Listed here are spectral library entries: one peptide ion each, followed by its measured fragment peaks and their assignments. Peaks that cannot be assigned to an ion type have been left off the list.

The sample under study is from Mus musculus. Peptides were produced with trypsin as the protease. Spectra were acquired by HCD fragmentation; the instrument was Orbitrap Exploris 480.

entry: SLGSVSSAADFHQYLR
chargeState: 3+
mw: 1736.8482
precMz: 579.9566
mz_values: [173.128,175.119,201.125,240.134,258.144,604.292,647.811,716.385,863.458,978.475,1049.520,1120.554,1294.622]
intensity_values: [1.00,0.29,0.38,0.17,0.51,0.18,0.25,0.19,0.18,0.12,0.19,0.18,0.20]
ion: ["a(2)","y(1)","b(2)","b(3)-H2O","b(3)","y(10)++","y(11)++","y(5)","y(6)","y(7)","y(8)","y(9)","y(11)"]
Probability correct: 0.99

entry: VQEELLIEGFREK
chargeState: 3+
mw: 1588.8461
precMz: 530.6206
mz_values: [200.139,211.107,228.135,372.177,496.285,579.327,636.341,737.388,737.885,747.380,765.391,878.471,991.559]
intensity_values: [1.00,0.14,0.48,0.22,0.14,0.16,0.50,0.11,0.13,0.19,1.00,0.66,0.38]
ion: ["a(2)","b(2)-NH3","b(2)","internal-EEL","y(8)++","y(4)","y(5)","y(12)-NH3++","y(12)-NH3++ isotope","y(6)-H2O","y(6)","y(7)","y(8)"]
Probability correct: 0.99

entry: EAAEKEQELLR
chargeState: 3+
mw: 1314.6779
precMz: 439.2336
mz_values: [173.093,175.119,183.075,288.204,401.286,449.753,458.266,513.783,530.335,558.308,641.367,658.390,787.427]
intensity_values: [0.73,0.65,0.45,0.53,0.58,0.19,0.76,0.47,0.49,0.39,0.30,0.47,1.00]
ion: ["a(2)","y(1)","b(2)-H2O","y(2)","y(3)","y(7)-NH3++","y(7)++","y(8)-H2O++","y(4)","y(9)++","y(5)-NH3","y(5)","y(6)"]
Probability correct: 0.99